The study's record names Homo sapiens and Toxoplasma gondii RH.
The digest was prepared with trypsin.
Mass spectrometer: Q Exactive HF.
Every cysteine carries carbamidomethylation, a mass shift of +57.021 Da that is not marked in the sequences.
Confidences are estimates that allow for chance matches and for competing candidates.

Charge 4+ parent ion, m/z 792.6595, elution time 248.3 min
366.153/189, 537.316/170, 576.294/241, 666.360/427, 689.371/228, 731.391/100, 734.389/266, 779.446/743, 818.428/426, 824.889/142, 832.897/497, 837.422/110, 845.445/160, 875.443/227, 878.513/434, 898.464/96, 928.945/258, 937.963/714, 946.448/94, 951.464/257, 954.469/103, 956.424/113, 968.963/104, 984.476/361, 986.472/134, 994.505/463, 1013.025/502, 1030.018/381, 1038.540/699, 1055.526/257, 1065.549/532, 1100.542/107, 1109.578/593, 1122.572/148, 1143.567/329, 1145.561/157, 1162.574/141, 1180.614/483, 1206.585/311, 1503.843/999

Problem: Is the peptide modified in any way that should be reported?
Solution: No modification to report.

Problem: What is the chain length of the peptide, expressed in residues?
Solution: The peptide has 30 residues.

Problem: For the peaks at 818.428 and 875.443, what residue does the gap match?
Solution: The interval measures 57.015 and matches glycine (G), residue mass 57.021.

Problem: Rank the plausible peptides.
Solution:
1) HGGNPLLEGPGNPGTHEPLLAACVLESFKR, 99%

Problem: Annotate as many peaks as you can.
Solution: 537.316: y4+, 666.360: y5+, 779.446: y6+, 878.513: y7+, 1038.540: y8+, 1109.578: y9+, 1180.614: y10+, 1503.843: y13+, 1013.025: y18++, 366.153: b4+, 576.294: b6+, 689.371: b7+, 818.428: b8+, 875.443: b9+, 1143.567: b12+, 832.897: b17++, 937.963: b19++, 994.505: b20++, 1030.018: b21++, 1065.549: b22++, 1145.561: b23++, 954.469: b10-H2O+, 928.945: b19-H2O++

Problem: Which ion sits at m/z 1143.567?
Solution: The ion b12+ gives the peak at m/z 1143.567; it corresponds to the first 12 residues (HGGNPLLEGPGN), charge 1+.

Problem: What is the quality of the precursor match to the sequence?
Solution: theoretical_mz=792.6568; error=+3.4 ppm.

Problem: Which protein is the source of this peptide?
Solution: Glycerate kinase (TGRH88_028350, A0A7J6K7T1, Toxoplasma gondii), residues 155 to 184.